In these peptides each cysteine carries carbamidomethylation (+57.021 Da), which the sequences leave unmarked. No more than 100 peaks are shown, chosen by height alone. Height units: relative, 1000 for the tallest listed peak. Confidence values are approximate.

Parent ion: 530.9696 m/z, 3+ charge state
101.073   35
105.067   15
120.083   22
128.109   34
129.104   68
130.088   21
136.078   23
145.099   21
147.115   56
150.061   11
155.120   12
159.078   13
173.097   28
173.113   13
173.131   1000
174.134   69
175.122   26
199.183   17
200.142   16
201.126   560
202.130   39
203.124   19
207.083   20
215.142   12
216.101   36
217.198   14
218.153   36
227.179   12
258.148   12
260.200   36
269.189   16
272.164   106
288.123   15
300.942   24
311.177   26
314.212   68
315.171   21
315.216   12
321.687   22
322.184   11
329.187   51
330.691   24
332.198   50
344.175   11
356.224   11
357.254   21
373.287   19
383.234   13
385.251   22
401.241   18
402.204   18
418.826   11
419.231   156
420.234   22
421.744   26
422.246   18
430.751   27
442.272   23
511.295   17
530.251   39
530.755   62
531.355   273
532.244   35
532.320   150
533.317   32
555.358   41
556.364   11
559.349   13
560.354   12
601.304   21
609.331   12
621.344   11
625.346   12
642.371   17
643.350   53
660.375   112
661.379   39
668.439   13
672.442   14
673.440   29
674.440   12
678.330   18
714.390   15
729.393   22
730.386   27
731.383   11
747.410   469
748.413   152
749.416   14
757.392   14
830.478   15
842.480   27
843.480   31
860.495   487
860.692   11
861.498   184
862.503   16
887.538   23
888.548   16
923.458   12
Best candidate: KAIEILANEGYLEK
Confidence: good
Elemental formula: C72H119N17O23
Monoisotopic mass: 1589.8665 Da
Mass error: +12.9 ppm
Share of listed intensity explained: 6%
Bond coverage: 6 of 13
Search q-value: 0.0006
Protein's organism: Carnobacterium maltaromaticum
Precursor neutral mass: 1589.887 Da
Residues whose order the peaks leave open: K1-A2, I3-E4, A7-E9, G10-E13
Peak annotations:
m/z 147.115: y1
m/z 609.331: y5
m/z 923.458: y8
m/z 200.142: b2
m/z 442.272: b4
m/z 555.358: b5
m/z 668.439: b6
m/z 129.104: y1-H2O
m/z 130.088: y1-NH3
m/z 258.148: y2-H2O
m/z 511.295: b10-H2O++
m/z 714.390: b13-NH3++
m/z 136.078: immonium Y
m/z 556.364: b5 isotope

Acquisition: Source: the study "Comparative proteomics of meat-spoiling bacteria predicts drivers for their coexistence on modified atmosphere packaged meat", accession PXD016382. Experimental condition: material: bacterial cells; medium: meat simulation medium; time: exponential growth phase. The peptides come from proteins digested with trypsin. Acquired on Q Exactive HF-X with HCD.